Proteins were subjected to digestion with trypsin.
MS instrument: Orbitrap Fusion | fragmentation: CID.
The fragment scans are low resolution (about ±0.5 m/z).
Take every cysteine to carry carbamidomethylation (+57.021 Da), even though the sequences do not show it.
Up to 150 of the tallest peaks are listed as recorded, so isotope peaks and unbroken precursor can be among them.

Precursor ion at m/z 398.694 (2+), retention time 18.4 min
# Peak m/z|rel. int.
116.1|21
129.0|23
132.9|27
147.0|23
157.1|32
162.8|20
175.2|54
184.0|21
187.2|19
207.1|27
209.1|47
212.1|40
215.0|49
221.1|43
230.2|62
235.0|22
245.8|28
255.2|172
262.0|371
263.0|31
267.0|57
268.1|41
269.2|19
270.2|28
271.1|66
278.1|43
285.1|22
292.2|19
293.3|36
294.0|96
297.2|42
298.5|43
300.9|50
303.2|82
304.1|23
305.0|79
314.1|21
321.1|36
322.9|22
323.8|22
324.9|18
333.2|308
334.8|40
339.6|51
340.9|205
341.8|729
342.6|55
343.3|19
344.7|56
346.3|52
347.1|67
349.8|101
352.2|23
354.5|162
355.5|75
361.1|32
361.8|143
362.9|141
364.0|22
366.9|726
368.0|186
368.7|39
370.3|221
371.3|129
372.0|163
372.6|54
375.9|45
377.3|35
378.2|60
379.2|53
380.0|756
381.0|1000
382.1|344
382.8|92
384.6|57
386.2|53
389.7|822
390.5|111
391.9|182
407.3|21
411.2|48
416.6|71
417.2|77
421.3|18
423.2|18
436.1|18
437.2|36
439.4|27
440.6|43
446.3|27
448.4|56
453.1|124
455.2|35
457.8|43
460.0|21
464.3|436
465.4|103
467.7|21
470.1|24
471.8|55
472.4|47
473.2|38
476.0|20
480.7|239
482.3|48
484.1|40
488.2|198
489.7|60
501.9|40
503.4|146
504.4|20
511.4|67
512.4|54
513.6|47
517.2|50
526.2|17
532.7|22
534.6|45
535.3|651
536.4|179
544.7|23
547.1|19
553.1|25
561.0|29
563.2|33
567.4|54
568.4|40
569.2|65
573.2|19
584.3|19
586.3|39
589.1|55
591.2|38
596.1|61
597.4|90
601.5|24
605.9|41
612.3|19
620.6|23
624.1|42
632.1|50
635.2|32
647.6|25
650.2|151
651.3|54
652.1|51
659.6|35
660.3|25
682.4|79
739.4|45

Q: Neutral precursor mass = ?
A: Taking the proton mass 1.00728 off the m/z and then multiplying by 2 gives 795.373 Da.

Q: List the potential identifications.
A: GGM(+15.99)AGLM(+15.99)K
Chance of being right: 99%
Lower-ranked matches: none found

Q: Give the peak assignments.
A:
ion	m/z
p-H2O++	389.7
y6++	341.8
y5	535.3
y4	464.3
b3	262.0
b4	333.2
y7++	370.3
y5 isotope	536.4
b7	650.2
b6	503.4
y4 isotope	465.4
y2	294.0
b7 isotope	651.3
y7	739.4
y3	407.3
b6 isotope	504.4

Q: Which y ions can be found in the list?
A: y2, y3, y4, y5, y6 and y7.

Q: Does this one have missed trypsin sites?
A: None present.